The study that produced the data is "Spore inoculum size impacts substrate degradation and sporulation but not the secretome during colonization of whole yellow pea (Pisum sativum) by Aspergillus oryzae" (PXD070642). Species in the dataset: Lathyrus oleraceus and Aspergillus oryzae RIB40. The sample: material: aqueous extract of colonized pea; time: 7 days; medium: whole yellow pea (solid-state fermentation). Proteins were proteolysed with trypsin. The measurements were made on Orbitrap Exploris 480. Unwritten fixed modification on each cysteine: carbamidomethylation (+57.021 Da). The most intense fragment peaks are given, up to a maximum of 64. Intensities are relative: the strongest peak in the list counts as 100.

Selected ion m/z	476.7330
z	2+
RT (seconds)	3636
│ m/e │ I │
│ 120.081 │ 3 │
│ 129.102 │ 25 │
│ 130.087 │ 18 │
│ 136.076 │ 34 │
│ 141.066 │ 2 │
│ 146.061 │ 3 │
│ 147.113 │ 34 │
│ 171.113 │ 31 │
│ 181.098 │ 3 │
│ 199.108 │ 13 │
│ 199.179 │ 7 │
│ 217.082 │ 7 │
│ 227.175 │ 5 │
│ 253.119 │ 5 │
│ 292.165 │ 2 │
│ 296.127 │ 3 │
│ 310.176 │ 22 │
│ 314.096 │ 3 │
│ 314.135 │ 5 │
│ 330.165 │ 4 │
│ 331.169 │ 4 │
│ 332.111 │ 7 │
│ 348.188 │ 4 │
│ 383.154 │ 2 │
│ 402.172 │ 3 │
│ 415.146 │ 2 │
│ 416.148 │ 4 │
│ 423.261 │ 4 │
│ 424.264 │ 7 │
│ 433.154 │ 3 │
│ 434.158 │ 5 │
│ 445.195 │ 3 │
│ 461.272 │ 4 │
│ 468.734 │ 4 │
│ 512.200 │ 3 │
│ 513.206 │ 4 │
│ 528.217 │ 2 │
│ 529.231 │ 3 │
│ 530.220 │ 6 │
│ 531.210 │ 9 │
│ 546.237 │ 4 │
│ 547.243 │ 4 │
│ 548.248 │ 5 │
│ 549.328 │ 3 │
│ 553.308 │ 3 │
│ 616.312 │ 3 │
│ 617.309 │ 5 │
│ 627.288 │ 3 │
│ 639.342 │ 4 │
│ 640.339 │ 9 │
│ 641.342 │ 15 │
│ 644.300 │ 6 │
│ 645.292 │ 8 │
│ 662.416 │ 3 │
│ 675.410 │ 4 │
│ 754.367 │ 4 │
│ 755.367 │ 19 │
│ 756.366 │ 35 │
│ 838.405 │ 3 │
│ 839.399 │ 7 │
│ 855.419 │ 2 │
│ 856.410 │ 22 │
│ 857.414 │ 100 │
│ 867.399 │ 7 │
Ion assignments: y1 +K = 147.113; y2 +Y = 310.176; y3 +L = 423.261; y5 +SE = 639.342; y6 +D = 754.367; y7 +T = 855.419; b2 +PT = 199.108; b3 +D = 314.135; y1-H2O = 129.102; y1-NH3 = 130.087; y2-H2O = 292.165; b2-H2O = 181.098; b3-H2O = 296.127; b4-H2O = 383.154; b5-H2O = 512.200; a2 = 171.113; internal SEL = 330.165; internal DSE = 332.111; internal DSEL = 445.195; Imm-Y = 136.076
Sequence: PTDSELYK
ID confidence: almost certain
Modified residues: none; Chemical formula: C42H65N9O16; Explained intensity: 38%; Bond coverage: 6 of 7; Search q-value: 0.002